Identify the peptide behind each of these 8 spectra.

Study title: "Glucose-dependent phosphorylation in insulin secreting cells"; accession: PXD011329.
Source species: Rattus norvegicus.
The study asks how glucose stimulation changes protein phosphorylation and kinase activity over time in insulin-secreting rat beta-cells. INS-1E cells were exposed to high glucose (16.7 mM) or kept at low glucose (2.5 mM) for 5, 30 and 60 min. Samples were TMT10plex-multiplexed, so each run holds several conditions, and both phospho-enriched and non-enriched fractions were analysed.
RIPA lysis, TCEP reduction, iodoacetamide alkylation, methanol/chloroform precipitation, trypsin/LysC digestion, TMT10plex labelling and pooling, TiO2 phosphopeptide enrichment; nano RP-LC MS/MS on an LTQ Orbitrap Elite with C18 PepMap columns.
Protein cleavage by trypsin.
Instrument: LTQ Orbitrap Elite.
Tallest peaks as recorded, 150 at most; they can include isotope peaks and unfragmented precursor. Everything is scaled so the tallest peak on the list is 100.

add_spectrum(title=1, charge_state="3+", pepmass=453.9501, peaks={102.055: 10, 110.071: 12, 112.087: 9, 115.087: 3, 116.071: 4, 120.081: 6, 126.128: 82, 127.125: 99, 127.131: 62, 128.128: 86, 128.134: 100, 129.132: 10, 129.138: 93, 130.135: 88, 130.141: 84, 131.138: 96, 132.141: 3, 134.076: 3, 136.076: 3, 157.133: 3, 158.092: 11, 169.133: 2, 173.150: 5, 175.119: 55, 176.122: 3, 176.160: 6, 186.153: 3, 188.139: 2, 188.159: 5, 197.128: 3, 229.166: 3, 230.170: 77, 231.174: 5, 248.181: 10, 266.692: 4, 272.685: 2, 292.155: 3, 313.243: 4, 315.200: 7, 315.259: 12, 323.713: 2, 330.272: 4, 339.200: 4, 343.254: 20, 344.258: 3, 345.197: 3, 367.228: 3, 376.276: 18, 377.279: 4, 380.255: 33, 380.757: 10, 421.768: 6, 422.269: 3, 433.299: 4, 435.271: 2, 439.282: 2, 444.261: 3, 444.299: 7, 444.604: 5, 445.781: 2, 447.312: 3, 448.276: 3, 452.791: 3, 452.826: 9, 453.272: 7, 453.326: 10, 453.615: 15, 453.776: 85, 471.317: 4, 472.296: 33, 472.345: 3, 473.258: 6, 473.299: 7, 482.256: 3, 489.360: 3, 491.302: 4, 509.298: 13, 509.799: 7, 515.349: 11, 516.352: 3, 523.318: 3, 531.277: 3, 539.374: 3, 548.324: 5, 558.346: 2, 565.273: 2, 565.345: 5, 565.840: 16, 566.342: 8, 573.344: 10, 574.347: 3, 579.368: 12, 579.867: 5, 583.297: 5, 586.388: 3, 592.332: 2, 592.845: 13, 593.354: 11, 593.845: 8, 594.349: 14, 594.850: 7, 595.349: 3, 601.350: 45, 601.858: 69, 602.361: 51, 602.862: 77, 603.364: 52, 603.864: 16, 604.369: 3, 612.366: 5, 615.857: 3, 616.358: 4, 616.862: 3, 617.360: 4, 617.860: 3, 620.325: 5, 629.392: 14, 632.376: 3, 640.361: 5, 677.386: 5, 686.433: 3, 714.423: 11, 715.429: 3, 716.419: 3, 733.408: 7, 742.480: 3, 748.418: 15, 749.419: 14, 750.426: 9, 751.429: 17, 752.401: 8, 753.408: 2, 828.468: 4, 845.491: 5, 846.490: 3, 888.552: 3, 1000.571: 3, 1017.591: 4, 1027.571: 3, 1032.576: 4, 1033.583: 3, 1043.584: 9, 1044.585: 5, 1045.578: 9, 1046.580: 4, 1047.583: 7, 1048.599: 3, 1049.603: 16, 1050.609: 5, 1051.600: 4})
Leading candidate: (+229.16)-LEELNK(+229.16)R (0.99)
Mods: a TMT 6/10/11-plex tag on the N-terminus and a TMT 6/10/11-plex tag on K6
Chemical formula: C54[13C]8H108N14[15N]2O17
Source protein: Autotaxin (Enpp2, Q64610)
Position in protein: 578-584
Observed mass: 1358.828 Da
Stretches of unproven order: none
Ion assignments: 102.06 immonium E; 112.09 immonium R-NH3; 126.13 reporter ion; 127.13 reporter ion; 127.13 reporter ion; 128.13 reporter ion; 128.13 reporter ion; 129.13 reporter ion; 129.14 reporter ion; 130.14 reporter ion; 130.14 reporter ion; 131.14 reporter ion; 132.14 reporter ion M+1; 158.09 y1-NH3; 175.12 y1; 176.12 y1 M+1; 230.17 intact tag; 231.17 intact tag M+1; 266.69 y2^2; 315.20 y3-NH3^2; 315.26 a1; 323.71 y3^2; 343.25 b1; 344.26 b1 M+1; 380.26 y4^2; 380.76 y4^2 M+1; 444.30 a2; 448.28 precursor-NH3^3; 472.30 b2; 473.30 b2 M+1; 509.30 y6^2; 509.80 y6^2 M+1; 515.35 y2-NH3; 516.35 y2-NH3 M+1; 573.34 a3; 574.35 a3 M+1; 629.39 y3-NH3; 686.43 a4; 714.42 b4; 715.43 b4 M+1; 742.48 y4-NH3; 828.47 b5; 888.55 y5; 1000.57 y6-NH3; 1017.59 y6

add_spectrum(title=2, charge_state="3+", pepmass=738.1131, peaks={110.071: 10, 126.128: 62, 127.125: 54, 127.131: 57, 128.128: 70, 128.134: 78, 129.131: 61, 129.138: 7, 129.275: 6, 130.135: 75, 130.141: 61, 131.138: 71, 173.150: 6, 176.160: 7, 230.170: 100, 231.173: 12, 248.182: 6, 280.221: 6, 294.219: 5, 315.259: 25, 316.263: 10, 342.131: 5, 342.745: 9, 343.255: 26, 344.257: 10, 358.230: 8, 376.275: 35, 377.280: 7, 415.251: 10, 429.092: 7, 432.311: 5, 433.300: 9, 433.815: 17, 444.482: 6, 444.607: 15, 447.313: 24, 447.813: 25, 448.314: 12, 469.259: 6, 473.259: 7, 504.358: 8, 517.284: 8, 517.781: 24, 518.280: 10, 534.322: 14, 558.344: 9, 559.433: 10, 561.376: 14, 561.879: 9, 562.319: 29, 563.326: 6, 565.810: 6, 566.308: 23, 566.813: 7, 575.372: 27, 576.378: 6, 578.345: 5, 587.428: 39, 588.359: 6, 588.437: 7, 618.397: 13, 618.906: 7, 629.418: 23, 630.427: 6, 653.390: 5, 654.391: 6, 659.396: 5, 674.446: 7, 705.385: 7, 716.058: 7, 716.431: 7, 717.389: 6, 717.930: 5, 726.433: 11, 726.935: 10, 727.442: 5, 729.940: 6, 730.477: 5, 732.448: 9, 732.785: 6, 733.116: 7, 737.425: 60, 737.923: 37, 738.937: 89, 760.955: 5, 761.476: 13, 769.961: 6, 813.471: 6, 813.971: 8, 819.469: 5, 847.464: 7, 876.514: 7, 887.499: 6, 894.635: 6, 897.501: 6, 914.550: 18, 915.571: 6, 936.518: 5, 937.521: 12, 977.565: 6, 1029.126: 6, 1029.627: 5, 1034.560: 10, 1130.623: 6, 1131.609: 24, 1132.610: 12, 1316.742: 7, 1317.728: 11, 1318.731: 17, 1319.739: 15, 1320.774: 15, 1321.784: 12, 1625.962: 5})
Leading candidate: (+229.16)-K(+229.16)PPLLNNTDSVQAK(+229.16) (0.99)
Mods: a TMT 6/10/11-plex tag on the N-terminus, a TMT 6/10/11-plex tag on K1 and a TMT 6/10/11-plex tag on K14
Chemical formula: C90[13C]12H173N22[15N]3O28
Source protein: Poly [ADP-ribose] polymerase 1 (Parp1, P27008)
Position in protein: 748-761
Observed mass: 2211.317 Da
Stretches of unproven order: P3-L4
Ion assignments: 126.13 reporter ion; 127.13 reporter ion; 127.13 reporter ion; 128.13 reporter ion; 128.13 reporter ion; 129.13 reporter ion; 129.14 reporter ion; 130.14 reporter ion; 130.14 reporter ion; 131.14 reporter ion; 230.17 intact tag; 231.17 intact tag M+1; 294.22 b1^2; 342.75 b2^2; 376.28 y1; 377.28 y1 M+1; 447.31 y2; 447.81 b4^2; 448.31 b4^2 M+1; 504.36 b5^2; 558.34 y3-NH3; 559.43 a1; 561.38 b6^2; 561.88 b6^2 M+1; 575.37 y3; 576.38 y3 M+1; 587.43 b1; 618.40 b7^2; 674.45 y4; 717.93 b9-NH3^2; 726.43 b9^2; 726.94 b9^2 M+1; 727.44 b9^2 M+2; 732.45 precursor-NH3^3; 732.79 precursor-NH3^3 M+1; 733.12 precursor-NH3^3 M+2; 760.96 b10-H2O^2; 761.48 y5; 769.96 b10^2; 813.47 y13^2; 813.97 y13^2 M+1; 819.47 b11^2; 876.51 y6; 894.64 b4; 977.57 y7; 1318.73 y10; 1319.74 y10 M+1

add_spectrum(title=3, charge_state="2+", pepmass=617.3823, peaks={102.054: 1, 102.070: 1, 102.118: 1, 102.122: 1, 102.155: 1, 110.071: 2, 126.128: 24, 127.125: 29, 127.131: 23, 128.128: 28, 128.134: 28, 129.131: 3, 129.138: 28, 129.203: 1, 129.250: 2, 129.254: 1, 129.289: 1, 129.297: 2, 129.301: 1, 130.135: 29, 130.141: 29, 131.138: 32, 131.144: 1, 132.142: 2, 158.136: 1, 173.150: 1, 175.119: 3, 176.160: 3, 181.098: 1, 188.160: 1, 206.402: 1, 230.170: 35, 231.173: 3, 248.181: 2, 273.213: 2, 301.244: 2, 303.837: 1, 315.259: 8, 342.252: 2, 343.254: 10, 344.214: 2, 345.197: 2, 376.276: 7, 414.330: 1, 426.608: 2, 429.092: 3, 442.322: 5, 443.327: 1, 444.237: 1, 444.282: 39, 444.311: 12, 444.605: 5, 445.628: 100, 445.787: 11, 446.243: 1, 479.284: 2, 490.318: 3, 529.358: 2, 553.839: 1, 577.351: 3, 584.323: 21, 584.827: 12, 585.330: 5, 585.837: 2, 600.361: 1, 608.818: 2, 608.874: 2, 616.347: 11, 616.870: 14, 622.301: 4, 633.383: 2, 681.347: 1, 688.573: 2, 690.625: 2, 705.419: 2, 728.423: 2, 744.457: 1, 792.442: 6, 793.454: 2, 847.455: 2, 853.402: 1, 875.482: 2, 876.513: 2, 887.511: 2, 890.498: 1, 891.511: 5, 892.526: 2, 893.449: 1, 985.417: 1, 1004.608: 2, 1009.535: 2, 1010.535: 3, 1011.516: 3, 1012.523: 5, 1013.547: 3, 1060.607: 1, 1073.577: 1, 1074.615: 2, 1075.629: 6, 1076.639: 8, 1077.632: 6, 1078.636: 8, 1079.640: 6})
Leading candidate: (+229.16)-IVSQSNK(+229.16) (0.90)
Mods: a TMT 6/10/11-plex tag on the N-terminus and a TMT 6/10/11-plex tag on K7
Chemical formula: C48[13C]8H98N12[15N]2O16
Observed mass: 1232.750 Da
Stretches of unproven order: none
Ion assignments: 126.13 reporter ion; 127.13 reporter ion; 127.13 reporter ion; 128.13 reporter ion; 128.13 reporter ion; 129.13 reporter ion; 129.14 reporter ion; 130.14 reporter ion; 130.14 reporter ion; 131.14 reporter ion; 131.14 reporter ion; 132.14 reporter ion M+1; 230.17 intact tag; 231.17 intact tag M+1; 315.26 a1; 343.25 b1; 376.28 y1; 414.33 a2; 442.32 b2; 443.33 b2 M+1; 490.32 y2; 529.36 b3; 577.35 y3; 608.87 precursor-NH3^2; 705.42 y4; 792.44 y5; 891.51 y6

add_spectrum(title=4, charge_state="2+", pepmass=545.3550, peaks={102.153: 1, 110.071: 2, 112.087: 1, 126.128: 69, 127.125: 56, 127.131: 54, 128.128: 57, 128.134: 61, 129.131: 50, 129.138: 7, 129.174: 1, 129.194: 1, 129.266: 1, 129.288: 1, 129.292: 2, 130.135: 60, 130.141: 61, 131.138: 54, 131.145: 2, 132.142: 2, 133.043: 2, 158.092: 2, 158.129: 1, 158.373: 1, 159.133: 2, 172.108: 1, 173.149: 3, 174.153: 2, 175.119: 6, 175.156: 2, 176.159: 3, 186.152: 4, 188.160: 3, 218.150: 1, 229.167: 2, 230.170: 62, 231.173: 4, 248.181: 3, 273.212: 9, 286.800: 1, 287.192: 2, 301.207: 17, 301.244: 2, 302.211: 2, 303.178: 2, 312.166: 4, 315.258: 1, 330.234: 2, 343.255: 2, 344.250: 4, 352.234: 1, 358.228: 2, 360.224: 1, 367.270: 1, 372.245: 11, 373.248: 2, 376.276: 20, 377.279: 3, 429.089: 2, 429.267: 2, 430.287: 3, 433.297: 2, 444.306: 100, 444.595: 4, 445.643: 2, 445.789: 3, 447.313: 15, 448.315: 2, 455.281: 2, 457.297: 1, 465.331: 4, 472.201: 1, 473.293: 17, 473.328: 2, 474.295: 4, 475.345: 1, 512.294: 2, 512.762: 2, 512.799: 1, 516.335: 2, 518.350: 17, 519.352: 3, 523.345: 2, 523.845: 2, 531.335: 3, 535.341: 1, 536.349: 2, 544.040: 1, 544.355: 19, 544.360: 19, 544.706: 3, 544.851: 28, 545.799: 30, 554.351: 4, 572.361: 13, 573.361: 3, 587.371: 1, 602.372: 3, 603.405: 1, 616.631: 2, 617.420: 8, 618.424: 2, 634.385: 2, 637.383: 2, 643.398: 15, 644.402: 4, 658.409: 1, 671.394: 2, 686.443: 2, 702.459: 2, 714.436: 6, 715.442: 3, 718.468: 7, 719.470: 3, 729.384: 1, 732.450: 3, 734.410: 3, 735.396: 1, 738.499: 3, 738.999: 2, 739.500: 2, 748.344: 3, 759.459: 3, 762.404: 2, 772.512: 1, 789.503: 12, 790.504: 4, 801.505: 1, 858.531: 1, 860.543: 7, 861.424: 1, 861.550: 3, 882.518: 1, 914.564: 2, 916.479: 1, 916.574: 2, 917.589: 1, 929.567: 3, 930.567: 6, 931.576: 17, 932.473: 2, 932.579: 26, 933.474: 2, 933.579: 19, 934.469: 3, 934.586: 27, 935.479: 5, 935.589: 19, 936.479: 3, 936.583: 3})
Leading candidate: (+229.16)-AATVAAK(+229.16) (0.99)
Mods: a TMT 6/10/11-plex tag on the N-terminus and a TMT 6/10/11-plex tag on K7
Chemical formula: C43[13C]8H90N10[15N]2O13
Source protein: Microtubule-associated protein 1S (Map1s, P0C5W1)
Position in protein: 792-798
Observed mass: 1088.695 Da
Stretches of unproven order: none
Ion assignments: 126.13 reporter ion; 127.13 reporter ion; 127.13 reporter ion; 128.13 reporter ion; 128.13 reporter ion; 129.13 reporter ion; 129.14 reporter ion; 130.14 reporter ion; 130.14 reporter ion; 131.14 reporter ion; 131.15 reporter ion; 132.14 reporter ion M+1; 230.17 intact tag; 231.17 intact tag M+1; 273.21 a1; 301.21 b1; 302.21 b1 M+1; 344.25 a2; 372.25 b2; 373.25 b2 M+1; 376.28 y1; 377.28 y1 M+1; 430.29 y2-NH3; 447.31 y2; 448.32 y2 M+1; 455.28 b3-H2O; 473.29 b3; 474.30 b3 M+1; 518.35 y3; 519.35 y3 M+1; 536.35 precursor-H2O^2; 554.35 b4-H2O; 572.36 b4; 573.36 b4 M+1; 617.42 y4; 618.42 y4 M+1; 643.40 b5; 644.40 b5 M+1; 686.44 a6; 714.44 b6; 715.44 b6 M+1; 718.47 y5; 719.47 y5 M+1; 789.50 y6; 790.50 y6 M+1

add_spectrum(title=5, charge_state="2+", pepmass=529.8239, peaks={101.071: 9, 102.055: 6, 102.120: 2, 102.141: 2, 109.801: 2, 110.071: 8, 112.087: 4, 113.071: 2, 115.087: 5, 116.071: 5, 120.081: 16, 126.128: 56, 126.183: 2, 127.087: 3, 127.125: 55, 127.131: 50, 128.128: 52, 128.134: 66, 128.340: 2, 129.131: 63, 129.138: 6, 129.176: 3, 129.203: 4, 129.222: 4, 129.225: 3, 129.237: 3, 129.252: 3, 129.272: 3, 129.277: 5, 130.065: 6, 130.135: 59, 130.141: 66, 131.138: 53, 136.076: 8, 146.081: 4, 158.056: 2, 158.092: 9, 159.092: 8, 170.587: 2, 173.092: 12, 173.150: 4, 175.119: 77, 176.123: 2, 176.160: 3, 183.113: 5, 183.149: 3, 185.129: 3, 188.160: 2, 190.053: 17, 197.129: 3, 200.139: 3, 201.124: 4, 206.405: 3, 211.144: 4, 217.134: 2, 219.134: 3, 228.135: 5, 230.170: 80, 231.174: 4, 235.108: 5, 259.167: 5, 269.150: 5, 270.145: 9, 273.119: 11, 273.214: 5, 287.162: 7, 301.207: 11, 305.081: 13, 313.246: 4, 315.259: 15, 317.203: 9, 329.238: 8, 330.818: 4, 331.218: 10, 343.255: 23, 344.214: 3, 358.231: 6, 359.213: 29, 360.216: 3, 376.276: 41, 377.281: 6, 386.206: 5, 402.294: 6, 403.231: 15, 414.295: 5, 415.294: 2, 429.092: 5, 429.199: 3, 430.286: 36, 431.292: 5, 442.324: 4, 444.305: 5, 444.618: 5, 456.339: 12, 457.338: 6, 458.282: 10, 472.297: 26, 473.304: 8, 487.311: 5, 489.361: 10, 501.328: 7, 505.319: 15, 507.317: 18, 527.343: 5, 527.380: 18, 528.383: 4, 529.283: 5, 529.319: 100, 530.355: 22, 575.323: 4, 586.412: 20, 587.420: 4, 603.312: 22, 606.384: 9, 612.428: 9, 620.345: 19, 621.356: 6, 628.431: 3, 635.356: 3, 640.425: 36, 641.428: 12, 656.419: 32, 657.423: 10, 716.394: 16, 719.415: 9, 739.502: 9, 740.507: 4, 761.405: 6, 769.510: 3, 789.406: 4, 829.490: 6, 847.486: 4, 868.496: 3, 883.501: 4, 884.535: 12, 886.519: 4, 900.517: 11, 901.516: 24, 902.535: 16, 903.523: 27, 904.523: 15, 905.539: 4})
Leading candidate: (+229.16)-LLAELDR (0.95)
Mods: a TMT 6/10/11-plex tag on the N-terminus
Chemical formula: C44[13C]4H84N11[15N]O14
Source protein: GTP-binding protein REM 2 (Rem2, Q9WTY2)
Position in protein: 48-54
Observed mass: 1057.633 Da
Stretches of unproven order: none
Ion assignments: 102.06 immonium E; 112.09 immonium R-NH3; 126.13 reporter ion; 127.13 reporter ion; 127.13 reporter ion; 128.13 reporter ion; 128.13 reporter ion; 129.13 reporter ion; 129.14 reporter ion; 130.14 reporter ion; 130.14 reporter ion; 131.14 reporter ion; 158.09 y1-NH3; 175.12 y1; 176.12 y1 M+1; 230.17 intact tag; 231.17 intact tag M+1; 273.12 y2-NH3; 315.26 a1; 343.26 b1; 386.21 y3-NH3; 403.23 y3; 429.20 internal-AELD; 456.34 b2; 527.38 b3; 528.38 b3 M+1; 603.31 y5; 656.42 b4; 657.42 b4 M+1; 716.39 y6; 769.51 b5; 884.54 b6

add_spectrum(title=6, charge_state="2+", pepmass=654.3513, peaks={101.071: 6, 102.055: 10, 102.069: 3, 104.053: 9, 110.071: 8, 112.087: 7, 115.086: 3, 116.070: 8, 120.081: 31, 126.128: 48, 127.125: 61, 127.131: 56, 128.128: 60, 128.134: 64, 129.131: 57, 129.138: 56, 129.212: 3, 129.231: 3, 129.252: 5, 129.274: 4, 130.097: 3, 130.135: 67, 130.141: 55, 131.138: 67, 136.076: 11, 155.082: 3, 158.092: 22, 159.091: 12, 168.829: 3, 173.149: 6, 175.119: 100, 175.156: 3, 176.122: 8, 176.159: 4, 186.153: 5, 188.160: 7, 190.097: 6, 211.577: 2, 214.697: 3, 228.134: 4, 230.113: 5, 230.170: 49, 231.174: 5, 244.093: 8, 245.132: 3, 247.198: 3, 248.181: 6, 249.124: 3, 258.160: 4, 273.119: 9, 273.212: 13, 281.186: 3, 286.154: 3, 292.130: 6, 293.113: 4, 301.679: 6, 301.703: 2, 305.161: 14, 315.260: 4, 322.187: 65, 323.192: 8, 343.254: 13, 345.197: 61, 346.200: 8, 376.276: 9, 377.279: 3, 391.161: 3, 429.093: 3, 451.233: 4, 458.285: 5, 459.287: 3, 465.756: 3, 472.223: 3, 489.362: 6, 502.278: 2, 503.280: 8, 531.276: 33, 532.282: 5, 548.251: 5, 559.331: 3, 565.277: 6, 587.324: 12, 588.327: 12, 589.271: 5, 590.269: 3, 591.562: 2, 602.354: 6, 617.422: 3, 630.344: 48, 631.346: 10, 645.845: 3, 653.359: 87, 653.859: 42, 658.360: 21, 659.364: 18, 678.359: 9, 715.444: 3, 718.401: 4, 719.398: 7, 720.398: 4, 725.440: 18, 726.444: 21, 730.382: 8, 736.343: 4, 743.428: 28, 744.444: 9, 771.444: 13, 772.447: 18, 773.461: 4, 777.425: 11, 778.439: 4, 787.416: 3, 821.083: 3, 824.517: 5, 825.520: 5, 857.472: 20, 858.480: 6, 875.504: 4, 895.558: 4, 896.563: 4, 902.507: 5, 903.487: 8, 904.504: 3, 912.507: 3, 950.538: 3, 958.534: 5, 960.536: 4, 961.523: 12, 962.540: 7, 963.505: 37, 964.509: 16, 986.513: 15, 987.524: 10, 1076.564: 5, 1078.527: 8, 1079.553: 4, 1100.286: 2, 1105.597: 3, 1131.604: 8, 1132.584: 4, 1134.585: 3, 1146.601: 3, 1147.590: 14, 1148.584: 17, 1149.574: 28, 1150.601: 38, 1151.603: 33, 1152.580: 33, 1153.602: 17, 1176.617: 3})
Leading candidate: (+229.16)-DWVLNEFR (0.99)
Mods: a TMT 6/10/11-plex tag on the N-terminus
Chemical formula: C58[13C]4H91N14[15N]O16
Source protein: RNA helicase (Ddx17, A6HSS3)
Position in protein: 379-386
Observed mass: 1306.688 Da
Stretches of unproven order: none
Ion assignments: 102.06 immonium E; 112.09 immonium R-NH3; 120.08 immonium F; 126.13 reporter ion; 127.13 reporter ion; 127.13 reporter ion; 128.13 reporter ion; 128.13 reporter ion; 129.13 reporter ion; 129.14 reporter ion; 130.14 reporter ion; 130.14 reporter ion; 131.14 reporter ion; 158.09 y1-NH3; 159.09 immonium W; 175.12 y1; 176.12 y1 M+1; 228.13 internal-LN; 230.17 intact tag; 231.17 intact tag M+1; 244.09 internal-NE; 258.16 internal-WV-CO; 286.15 internal-WV; 305.16 y2-NH3; 322.19 y2; 323.19 y2 M+1; 345.20 b1; 346.20 b1 M+1; 391.16 internal-NEF; 451.23 y3; 503.28 a2; 531.28 b2; 532.28 b2 M+1; 548.25 y4-NH3; 565.28 y4; 602.35 a3; 630.34 b3; 631.35 b3 M+1; 678.36 y5; 743.43 b4; 777.43 y6; 857.47 b5; 858.48 b5 M+1; 963.51 y7; 964.51 y7 M+1; 986.51 b6; 987.52 b6 M+1

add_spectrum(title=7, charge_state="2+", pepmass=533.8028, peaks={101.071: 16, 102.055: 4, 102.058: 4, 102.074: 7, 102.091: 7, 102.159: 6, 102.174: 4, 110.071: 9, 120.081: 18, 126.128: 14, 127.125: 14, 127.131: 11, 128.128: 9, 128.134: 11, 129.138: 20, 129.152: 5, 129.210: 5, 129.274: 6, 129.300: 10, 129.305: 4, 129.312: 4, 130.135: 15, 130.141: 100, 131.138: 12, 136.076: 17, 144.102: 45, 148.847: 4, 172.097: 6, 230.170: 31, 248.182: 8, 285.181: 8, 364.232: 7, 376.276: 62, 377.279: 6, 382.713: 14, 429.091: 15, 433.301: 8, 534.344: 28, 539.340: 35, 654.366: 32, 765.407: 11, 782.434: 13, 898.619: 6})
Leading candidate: (+42.01)-ASVVEYK(+229.16) (0.90)
Mods: acetylation on the N-terminus and a TMT 6/10/11-plex tag on K7
Chemical formula: C46[13C]4H80N9[15N]O15
Source protein: Arginyl-tRNA--protein transferase 1 (Ate1, A0A0G2JX45)
Position in protein: 2-8
Observed mass: 1065.591 Da
Stretches of unproven order: A1-E5
Ion assignments: 102.06 immonium E; 126.13 reporter ion; 127.13 reporter ion; 127.13 reporter ion; 128.13 reporter ion; 128.13 reporter ion; 129.14 reporter ion; 130.14 reporter ion; 130.14 reporter ion; 131.14 reporter ion; 136.08 immonium Y; 230.17 intact tag; 376.28 y1; 377.28 y1 M+1; 539.34 y2

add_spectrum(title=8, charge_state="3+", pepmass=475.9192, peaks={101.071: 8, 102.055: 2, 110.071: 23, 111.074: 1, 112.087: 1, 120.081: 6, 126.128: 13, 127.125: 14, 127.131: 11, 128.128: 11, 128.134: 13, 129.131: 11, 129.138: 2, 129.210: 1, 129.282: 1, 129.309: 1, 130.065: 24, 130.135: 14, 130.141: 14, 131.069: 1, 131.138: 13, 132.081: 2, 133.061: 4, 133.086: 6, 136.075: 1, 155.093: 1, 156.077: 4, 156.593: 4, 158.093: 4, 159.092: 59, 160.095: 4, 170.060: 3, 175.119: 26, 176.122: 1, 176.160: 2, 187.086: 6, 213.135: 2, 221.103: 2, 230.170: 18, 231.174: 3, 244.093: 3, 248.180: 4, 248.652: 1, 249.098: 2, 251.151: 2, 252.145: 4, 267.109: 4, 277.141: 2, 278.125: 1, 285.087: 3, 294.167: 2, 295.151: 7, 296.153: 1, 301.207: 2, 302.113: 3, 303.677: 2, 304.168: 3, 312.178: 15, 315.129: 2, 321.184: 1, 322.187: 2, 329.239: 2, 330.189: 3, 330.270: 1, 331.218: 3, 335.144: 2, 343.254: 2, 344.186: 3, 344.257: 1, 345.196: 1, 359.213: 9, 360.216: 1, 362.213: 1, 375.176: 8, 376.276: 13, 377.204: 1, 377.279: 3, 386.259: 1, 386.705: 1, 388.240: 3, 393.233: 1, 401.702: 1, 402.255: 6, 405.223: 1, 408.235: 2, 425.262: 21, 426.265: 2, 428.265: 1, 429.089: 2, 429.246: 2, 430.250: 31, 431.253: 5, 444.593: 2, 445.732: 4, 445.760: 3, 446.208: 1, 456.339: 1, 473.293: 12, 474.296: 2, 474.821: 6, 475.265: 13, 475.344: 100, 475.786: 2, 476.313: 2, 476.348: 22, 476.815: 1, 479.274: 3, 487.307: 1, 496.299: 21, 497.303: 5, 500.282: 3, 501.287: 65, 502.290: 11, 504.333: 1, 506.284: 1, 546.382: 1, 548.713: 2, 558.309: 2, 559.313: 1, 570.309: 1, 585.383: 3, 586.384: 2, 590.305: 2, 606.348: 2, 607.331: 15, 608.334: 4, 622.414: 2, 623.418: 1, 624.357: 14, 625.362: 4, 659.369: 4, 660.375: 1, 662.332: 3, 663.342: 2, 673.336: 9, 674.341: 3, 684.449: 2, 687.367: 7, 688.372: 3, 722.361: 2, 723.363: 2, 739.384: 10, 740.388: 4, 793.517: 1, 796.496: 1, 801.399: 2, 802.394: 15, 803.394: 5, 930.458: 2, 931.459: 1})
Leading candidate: (+229.16)-EAAWDQALHR (0.99)
Mods: a TMT 6/10/11-plex tag on the N-terminus
Chemical formula: C60[13C]4H97N18[15N]O18
Source protein: von Willebrand factor A domain containing 5B2 (Vwa5b2, D4A7U5)
Position in protein: 882-891
Observed mass: 1424.736 Da
Stretches of unproven order: none
Ion assignments: 101.07 immonium Q; 102.06 immonium E; 110.07 immonium H; 111.07 immonium H M+1; 112.09 immonium R-NH3; 126.13 reporter ion; 127.13 reporter ion; 127.13 reporter ion; 128.13 reporter ion; 128.13 reporter ion; 129.13 reporter ion; 129.14 reporter ion; 130.14 reporter ion; 130.14 reporter ion; 131.14 reporter ion; 156.59 y2^2; 158.09 y1-NH3; 159.09 immonium W; 160.10 immonium W M+1; 175.12 y1; 176.12 y1 M+1; 213.14 y3^2; 230.17 intact tag; 231.17 intact tag M+1; 244.09 internal-DQ; 248.65 y4^2; 251.15 internal-LH; 294.17 y2-H2O; 295.15 y2-NH3; 296.15 y2-NH3 M+1; 302.11 internal-WD; 304.17 y5-NH3^2; 312.18 y2; 315.13 internal-DQA; 322.19 internal-ALH; 331.22 a1; 359.21 b1; 360.22 b1 M+1; 402.26 a2; 408.24 y3-NH3; 425.26 y3; 426.27 y3 M+1; 430.25 b2; 431.25 b2 M+1; 473.29 a3; 474.30 a3 M+1; 479.27 y4-NH3; 496.30 y4; 497.30 y4 M+1; 501.29 b3; 502.29 b3 M+1; 607.33 y5-NH3; 608.33 y5-NH3 M+1; 624.36 y5; 625.36 y5 M+1; 659.37 a4; 660.38 a4 M+1; 687.37 b4; 688.37 b4 M+1; 722.36 y6-NH3; 723.36 y6-NH3 M+1; 739.38 y6; 740.39 y6 M+1; 802.39 b5; 803.39 b5 M+1; 930.46 b6; 931.46 b6 M+1